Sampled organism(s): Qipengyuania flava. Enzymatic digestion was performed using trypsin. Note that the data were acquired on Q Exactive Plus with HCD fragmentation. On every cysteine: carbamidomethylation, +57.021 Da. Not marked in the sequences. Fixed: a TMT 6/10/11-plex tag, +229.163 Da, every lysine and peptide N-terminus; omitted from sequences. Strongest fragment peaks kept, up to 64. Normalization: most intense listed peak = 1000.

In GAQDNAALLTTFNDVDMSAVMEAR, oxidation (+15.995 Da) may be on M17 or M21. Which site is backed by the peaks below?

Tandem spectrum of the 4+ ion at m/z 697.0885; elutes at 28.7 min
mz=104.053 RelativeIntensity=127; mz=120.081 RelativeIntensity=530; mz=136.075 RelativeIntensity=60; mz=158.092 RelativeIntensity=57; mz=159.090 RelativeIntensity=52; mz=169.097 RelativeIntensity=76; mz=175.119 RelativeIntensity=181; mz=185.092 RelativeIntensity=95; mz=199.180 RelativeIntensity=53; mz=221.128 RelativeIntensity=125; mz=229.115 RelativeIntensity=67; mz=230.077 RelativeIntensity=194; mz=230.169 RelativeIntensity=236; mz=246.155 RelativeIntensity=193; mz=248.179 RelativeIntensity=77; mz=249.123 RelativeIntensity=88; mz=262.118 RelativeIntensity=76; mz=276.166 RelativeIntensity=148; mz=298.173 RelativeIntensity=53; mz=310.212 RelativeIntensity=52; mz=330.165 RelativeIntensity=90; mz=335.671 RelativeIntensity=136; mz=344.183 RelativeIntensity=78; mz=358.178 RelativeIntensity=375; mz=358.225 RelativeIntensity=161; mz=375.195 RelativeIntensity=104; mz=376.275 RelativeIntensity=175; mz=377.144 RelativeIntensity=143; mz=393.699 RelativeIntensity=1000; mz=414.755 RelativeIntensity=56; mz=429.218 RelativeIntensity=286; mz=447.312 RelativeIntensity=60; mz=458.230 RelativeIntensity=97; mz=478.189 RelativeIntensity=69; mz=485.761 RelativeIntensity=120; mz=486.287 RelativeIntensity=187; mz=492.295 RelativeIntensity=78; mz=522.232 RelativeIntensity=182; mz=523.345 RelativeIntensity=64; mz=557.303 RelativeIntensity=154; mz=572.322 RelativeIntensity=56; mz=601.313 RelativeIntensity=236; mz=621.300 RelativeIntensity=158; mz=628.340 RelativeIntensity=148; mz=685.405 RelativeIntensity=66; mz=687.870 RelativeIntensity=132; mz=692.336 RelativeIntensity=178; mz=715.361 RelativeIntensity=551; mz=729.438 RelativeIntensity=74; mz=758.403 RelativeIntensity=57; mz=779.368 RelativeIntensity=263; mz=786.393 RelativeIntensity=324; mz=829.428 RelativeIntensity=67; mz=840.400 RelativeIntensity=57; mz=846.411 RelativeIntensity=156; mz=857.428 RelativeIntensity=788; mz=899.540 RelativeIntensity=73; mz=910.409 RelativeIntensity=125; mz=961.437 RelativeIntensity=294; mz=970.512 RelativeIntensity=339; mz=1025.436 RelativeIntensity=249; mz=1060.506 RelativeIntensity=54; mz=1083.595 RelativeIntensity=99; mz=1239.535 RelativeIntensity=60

The modified site is M21, giving GAQDNAALLTTFNDVDMSAVM[Oxidation]EAR. Judged by y4 at 522.232, y6 at 692.336 and y7 at 779.368, the fit is to M21 and not to M17.

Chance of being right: 0.99
Fragment ions: b7 (857.428), b5 (715.361), immonium F (120.081), b8 (970.512), b6 (786.393), y9-64 (961.437), y7 (779.368), y9 (1025.436), whole tag (230.169), b4 (601.313), internal DN (230.077), y2 (246.155), b3 (486.287), y4 (522.232), y1 (175.119), y6 (692.336), b2 (358.225), y5 (621.300), y8-64 (846.411), y5-64 (557.303), y6-64 (628.340), internal FND (377.144), immonium M (104.053), y8 (910.409), internal TF-28 (221.128), y3 (375.195), b9 (1083.595), internal TF (249.123), internal FN (262.118), internal TFND (478.189), a7 (829.428), y11 (1239.535), b7-17 (840.400), y1-17 (158.092), y10-64 (1060.506)